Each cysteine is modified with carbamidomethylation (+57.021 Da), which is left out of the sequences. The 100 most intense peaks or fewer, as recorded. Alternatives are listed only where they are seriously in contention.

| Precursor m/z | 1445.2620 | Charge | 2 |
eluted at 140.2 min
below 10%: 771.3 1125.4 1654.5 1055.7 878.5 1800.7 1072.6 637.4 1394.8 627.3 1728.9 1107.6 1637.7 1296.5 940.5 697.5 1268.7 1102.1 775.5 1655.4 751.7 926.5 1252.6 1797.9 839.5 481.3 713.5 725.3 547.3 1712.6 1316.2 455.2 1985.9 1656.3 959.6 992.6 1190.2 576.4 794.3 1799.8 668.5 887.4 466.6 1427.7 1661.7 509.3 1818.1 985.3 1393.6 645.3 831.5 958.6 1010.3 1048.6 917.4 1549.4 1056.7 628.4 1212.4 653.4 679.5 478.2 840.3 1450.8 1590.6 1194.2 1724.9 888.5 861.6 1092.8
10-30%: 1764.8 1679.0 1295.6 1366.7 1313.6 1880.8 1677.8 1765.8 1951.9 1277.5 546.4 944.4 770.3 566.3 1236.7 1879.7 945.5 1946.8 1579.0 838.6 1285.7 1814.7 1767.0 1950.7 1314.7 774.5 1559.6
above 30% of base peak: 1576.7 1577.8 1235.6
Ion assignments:
546.4	y5
547.3	y5 M+1
627.3	y6-H2O
645.3	y6
725.3	b8
774.5	y7
775.5	y7 M+1
838.6	b9
887.4	y8
926.5	y9-H2O
940.5	y17(2+)
944.4	y9
992.6	b11-H2O
1010.3	b11
1072.6	y10
1107.6	b12-H2O
1125.4	b12
1212.4	b13
1235.6	y11
1236.7	y11 M+1
1285.7	a14
1295.6	b14-H2O
1296.5	b14-H2O M+1
1313.6	b14
1314.7	b14 M+1
1366.7	y12
1559.6	y14-NH3
1576.7	y14
1577.8	y14 M+1
1654.5	b17
1655.4	b17 M+1
1677.8	y15
1679.0	y15 M+1
1764.8	y16
1765.8	y16 M+1
1799.8	b18-H2O
1879.7	y17
1950.7	y18
1985.9	b20-NH3
Shortlist:
  LELPSGAGLTADSTPLMYQGLEVGQLTK (99%)
PTMs: none
Formula: C127H209N31O43S
Calculated monoisotopic mass: 2888.4841 Da
Share of listed intensity explained: 60%
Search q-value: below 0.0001
Taxon: Escherichia coli
Order taken from the database: L1-G8, P15-L16, G24-K28

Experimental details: The sample comes from Escherichia coli. The study compares the proteome of Escherichia coli in exponential growth in LB with cells that were suddenly shifted to carbon-free M9 salts for 4 hours. Each condition has two biological replicates, analysed label-free. Conditions of this sample: material: cells. Protein cleavage by trypsin. The peptide ions were fragmented by CID; the mass spectrometer was LTQ Orbitrap Elite. Low-resolution MS/MS; allow 0.5 m/z on fragment masses.